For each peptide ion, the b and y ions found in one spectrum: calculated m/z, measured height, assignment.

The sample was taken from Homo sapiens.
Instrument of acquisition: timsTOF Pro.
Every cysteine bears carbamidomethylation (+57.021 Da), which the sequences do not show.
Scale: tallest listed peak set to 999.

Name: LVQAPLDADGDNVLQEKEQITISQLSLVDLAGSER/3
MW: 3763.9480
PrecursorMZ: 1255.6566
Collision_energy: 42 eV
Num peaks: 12
391.194 767 y3
412.255 464 b4
622.392 999 b6
737.419 580 b7
747.363 544 y7
846.432 455 y8
980.505 490 b10
1044.071 919 y19++
1229.163 562 y22++
1460.269 892 b27++
1509.803 856 b28++
1678.828 437 b16

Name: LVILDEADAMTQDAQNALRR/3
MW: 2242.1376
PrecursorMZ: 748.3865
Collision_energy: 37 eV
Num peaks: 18
213.160 557 b2
326.244 484 b3
414.744 684 y7++
439.328 278 b4
515.341 297 y4
586.810 173 y10++
652.330 529 y11++
687.849 757 y12++
745.362 251 y13++
754.435 415 b7
780.881 497 y14++
828.480 420 y7
845.402 383 y15++
902.916 999 y16++
943.507 214 y8
959.458 844 y17++
1016.000 570 y18++
1065.534 433 y19++

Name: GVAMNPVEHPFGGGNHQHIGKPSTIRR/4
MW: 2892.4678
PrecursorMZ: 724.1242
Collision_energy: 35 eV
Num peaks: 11
365.222 937 y6++
444.304 874 y3
457.780 921 y8++
582.852 484 y10++
646.881 929 y11++
914.553 671 y8
931.498 164 y17++
980.025 492 y18++
1048.554 999 y19++
1113.075 640 y20++
1211.136 726 y22++

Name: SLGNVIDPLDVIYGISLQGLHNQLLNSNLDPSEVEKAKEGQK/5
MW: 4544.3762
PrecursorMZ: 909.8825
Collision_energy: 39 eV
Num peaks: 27
332.193 301 y3
372.188 57 b4
461.235 306 y4
471.256 999 b5
573.312 808 y10++
584.340 282 b6
660.367 258 y6
665.354 679 y12++
699.367 287 b7
722.868 540 y13++
779.410 330 y14++
796.420 210 b8
836.431 755 y15++
879.947 392 y16++
909.504 277 b9
917.505 373 y8
936.969 492 y17++
993.511 779 y18++
1024.531 158 b10
1114.082 43 y20++
1123.599 120 b11
1224.150 359 b23++
1232.648 239 y11
1236.683 296 b12
1239.633 555 y22++
1324.686 205 y24++
1329.701 511 y12

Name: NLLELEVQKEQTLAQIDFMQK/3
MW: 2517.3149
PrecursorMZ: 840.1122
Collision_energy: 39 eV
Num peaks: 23
228.134 933 b2
275.171 518 y2
341.218 999 b3
470.261 365 b4
553.280 656 y4
583.345 532 b5
597.813 605 y10++
668.307 460 y5
713.383 831 b12++
781.391 766 y6
811.456 532 b7
903.975 591 y15++
909.450 635 y7
939.515 430 b8
968.496 722 y16++
980.487 518 y8
1025.038 270 y17++
1067.609 73 b9
1089.559 591 y18++
1093.571 416 y9
1146.101 678 y19++
1194.619 452 y10
1196.652 430 b10

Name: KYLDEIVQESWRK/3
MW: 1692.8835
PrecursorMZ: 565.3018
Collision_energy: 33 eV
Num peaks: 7
520.277 628 b4
576.325 628 y4
649.319 542 b5
705.368 609 y5
762.403 428 b6
833.426 999 y6
932.495 723 y7

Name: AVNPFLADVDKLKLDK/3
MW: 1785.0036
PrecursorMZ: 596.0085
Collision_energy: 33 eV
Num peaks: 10
262.140 999 y2
375.224 520 y3
479.800 53 y8++
503.319 65 y4
537.314 650 y9++
572.832 538 y10++
702.909 520 y12++
808.456 71 y14++
859.525 207 y7
958.593 426 y8

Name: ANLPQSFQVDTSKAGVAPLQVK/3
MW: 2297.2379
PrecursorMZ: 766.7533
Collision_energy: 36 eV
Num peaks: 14
299.171 612 b3
584.377 240 y5
611.315 441 b6
706.909 736 y14++
770.938 999 y15++
811.504 511 y8
844.473 573 y16++
886.442 287 b8
887.989 441 y17++
952.018 589 y18++
1000.544 720 y19++
1010.636 403 y10
1097.668 101 y11
1412.811 465 y14

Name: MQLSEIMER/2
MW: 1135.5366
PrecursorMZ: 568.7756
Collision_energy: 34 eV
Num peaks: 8
260.106 999 b2
304.162 400 y2
435.202 452 y3
548.286 605 y4
677.329 294 y5
764.361 359 y6
877.445 564 y7
1005.503 106 y8

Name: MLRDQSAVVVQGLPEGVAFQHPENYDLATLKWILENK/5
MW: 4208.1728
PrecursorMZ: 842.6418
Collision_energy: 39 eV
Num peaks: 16
390.198 999 y3
451.232 744 b8++
503.282 320 y4
550.300 940 b10++
642.840 588 b12++
722.414 470 y12++
731.350 346 b6
802.388 444 b7
901.456 823 b8
930.541 496 y7
974.015 300 y16++
1000.524 640 b9
1099.593 418 b10
1180.613 607 b22++
1397.757 470 b13
1491.772 333 y26++

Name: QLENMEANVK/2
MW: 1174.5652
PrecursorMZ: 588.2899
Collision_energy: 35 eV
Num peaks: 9
246.181 755 y2
371.193 581 b3
431.261 697 y4
560.304 987 y5
691.344 523 y6
805.387 790 y7
816.356 651 b7
934.430 999 y8
1047.514 999 y9